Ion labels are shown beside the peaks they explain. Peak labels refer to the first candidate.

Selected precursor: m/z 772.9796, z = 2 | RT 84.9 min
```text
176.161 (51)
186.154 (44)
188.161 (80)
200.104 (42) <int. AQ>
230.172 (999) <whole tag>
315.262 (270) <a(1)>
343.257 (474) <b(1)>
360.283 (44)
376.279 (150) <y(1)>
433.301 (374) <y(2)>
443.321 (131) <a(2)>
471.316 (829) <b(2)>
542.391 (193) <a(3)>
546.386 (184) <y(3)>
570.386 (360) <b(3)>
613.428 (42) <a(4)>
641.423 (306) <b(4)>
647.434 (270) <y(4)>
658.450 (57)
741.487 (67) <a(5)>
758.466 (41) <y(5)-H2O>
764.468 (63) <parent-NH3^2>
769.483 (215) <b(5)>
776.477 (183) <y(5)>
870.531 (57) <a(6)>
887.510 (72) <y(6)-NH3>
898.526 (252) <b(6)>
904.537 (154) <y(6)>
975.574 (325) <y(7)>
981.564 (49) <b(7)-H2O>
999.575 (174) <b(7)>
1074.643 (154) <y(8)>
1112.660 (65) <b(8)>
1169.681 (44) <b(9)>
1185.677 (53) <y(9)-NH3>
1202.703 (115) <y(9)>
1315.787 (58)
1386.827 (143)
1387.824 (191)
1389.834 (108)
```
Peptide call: [+229.1629]-LQVAQETLGK[+229.1629] (0.99)
Precursor error: +6.9 ppm | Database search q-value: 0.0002 | Neutral mass: 1543.945 Da | Stretches of unproven order: none

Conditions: This sample is of Desulfitobacterium hafniense DCB-2 origin. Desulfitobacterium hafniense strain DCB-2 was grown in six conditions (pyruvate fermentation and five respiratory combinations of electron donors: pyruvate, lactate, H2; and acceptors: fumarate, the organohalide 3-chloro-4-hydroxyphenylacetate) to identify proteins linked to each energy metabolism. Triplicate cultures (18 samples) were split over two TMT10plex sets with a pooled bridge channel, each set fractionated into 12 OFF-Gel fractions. Sample details: strain: DCB-2; material: cells; extract: OFF-Gel peptide fraction; fraction: 07. Protease: trypsin. Acquisition details: instrument Orbitrap Fusion Lumos, fragmentation HCD.